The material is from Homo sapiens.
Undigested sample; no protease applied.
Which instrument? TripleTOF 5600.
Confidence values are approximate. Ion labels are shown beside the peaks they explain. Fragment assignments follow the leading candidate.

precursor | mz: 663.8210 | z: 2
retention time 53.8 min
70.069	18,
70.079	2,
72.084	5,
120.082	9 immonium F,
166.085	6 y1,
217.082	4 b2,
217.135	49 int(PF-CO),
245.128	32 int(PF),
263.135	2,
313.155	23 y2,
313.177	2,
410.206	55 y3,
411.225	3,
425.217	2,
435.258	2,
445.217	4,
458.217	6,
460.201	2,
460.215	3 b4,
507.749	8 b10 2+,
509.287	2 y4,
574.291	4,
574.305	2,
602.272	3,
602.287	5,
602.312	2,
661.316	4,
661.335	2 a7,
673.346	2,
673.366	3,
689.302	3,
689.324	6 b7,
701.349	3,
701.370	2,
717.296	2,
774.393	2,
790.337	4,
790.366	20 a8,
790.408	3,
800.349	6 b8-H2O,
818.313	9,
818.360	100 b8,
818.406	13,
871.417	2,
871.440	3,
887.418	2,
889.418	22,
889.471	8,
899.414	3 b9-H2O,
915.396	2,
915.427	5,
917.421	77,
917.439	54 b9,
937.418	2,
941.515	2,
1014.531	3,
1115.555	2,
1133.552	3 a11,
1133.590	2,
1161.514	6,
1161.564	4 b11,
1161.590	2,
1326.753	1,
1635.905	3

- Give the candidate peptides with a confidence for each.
  SESRTGAEVPFF [99%]

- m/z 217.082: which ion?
  The signal at m/z 217.082 corresponds to b2, namely the first 2 residues (SE), charge 1+.

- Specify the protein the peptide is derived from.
  Mediator of RNA polymerase II transcription subunit 24 (MED24, O75448), residues 514 to 525.